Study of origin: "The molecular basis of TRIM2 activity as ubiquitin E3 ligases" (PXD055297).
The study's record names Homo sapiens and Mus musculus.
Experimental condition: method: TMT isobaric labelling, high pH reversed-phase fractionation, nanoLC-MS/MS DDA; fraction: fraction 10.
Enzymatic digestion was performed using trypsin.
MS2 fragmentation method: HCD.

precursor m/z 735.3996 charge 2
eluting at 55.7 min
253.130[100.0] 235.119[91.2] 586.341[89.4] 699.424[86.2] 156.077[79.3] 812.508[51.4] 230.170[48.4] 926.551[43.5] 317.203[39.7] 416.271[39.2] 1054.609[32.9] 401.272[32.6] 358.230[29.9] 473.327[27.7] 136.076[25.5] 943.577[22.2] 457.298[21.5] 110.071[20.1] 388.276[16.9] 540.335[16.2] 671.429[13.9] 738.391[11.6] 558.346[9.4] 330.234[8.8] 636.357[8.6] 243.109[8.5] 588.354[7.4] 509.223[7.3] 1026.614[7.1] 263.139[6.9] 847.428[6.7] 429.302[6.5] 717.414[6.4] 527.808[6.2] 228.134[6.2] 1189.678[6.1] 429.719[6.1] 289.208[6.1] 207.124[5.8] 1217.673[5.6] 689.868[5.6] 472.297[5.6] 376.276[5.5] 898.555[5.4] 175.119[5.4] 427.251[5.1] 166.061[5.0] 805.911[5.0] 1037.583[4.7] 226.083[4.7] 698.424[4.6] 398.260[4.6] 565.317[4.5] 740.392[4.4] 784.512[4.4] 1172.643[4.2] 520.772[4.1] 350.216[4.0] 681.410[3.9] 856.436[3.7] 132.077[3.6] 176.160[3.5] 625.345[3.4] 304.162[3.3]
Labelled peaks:
mz,ion
156.077,y1
253.130,y2
358.230,b1
457.298,b2
586.341,b3
699.424,b4
812.508,b5
926.551,b6
1054.609,b7
1217.673,b8
235.119,y2-H2O
681.410,b4-H2O
1037.583,b7-NH3
330.234,a1
429.302,a2
558.346,a3
671.429,a4
784.512,a5
898.555,a6
1026.614,a7
1189.678,a8
228.134,internal LN
243.109,internal NQ
110.071,imm(H)
136.076,imm(Y)
230.170,cleaved tag
Plausible peptides:
1. [+229.1629]-QVEILNQYPH, confident, 99%
Theoretical neutral mass: 1468.7877 Da
Precursor error: -2.1 ppm
Share of listed intensity explained: 69%
Cleavages seen: 9 of 9
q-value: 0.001
Source protein: Epoxide hydrolase 1 (Ephx1, Q9D379)
Position in protein: 106-115
Species: Mus musculus
Neutral mass: 1468.785 Da
Cleavage: one end was not made by the enzyme
Residues the ladder does not order: none